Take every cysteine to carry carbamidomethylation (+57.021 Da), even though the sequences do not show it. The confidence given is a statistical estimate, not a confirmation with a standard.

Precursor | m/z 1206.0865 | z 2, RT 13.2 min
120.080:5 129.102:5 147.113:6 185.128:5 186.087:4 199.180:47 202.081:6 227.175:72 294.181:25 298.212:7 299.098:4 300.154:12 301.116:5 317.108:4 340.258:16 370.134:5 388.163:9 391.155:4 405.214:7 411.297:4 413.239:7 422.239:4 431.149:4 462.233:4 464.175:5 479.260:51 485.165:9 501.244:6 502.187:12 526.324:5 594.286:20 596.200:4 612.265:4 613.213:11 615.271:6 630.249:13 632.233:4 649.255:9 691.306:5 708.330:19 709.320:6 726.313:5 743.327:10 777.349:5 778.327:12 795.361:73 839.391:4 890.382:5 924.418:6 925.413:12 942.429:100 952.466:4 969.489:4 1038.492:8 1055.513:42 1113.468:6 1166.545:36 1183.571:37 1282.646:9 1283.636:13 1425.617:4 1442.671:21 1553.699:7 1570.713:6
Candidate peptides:
1. ILIADSNNQCVQIFSNDGQFK (0.99)
Precursor mass error: -0.1 ppm
Bonds covered: 16 of 20
Measured neutral mass: 2410.158 Da
Labelled peaks:
120.080 5 immonium F
129.102 5 y1-H2O
147.113 6 y1
185.128 5 int. IA
186.087 4 int. GQ
199.180 47 a2
202.081 6 int. SN
227.175 72 b2
294.181 25 y2
298.212 7 int. LIA
299.098 4 int. DSN-H2O
300.154 12 int. IAD
301.116 5 unassigned
317.108 4 int. DSN
340.258 16 b3
370.134 5 unassigned
388.163 9 int. QCV
391.155 4 unassigned
405.214 7 y3-NH3
411.297 4 b4
413.239 7 int. LIAD
422.239 4 y3
431.149 4 int. DSNN
462.233 4 y4-NH3
464.175 5 int. FSND
479.260 51 y4
485.165 9 unassigned
501.244 6 unassigned
502.187 12 unassigned
526.324 5 b5
594.286 20 y5
596.200 4 unassigned
612.265 4 unassigned
613.213 11 unassigned
615.271 6 unassigned
630.249 13 unassigned
632.233 4 unassigned
649.255 9 unassigned
691.306 5 y6-NH3
708.330 19 y6
709.320 6 unassigned
726.313 5 unassigned
743.327 10 unassigned
777.349 5 y7-H2O
778.327 12 unassigned
795.361 73 y7
839.391 4 unassigned
890.382 5 unassigned
924.418 6 y8-H2O
925.413 12 unassigned
942.429 100 y8
952.466 4 b9-NH3
969.489 4 b9
1038.492 8 y9-NH3
1055.513 42 y9
1113.468 6 unassigned
1166.545 36 y10-NH3
1183.571 37 y10
1282.646 9 y11
1283.636 13 unassigned
1425.617 4 unassigned
1442.671 21 y12
1553.699 7 y13-NH3
1570.713 6 unassigned

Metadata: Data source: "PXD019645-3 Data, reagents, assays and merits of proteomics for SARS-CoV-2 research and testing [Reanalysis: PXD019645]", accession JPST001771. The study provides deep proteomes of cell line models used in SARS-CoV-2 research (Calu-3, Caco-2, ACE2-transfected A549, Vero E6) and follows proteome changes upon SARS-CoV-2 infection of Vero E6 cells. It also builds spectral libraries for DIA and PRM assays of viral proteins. Sample details: material: cells. Protein digestion was performed with trypsin. MS instrument: Orbitrap Fusion Lumos.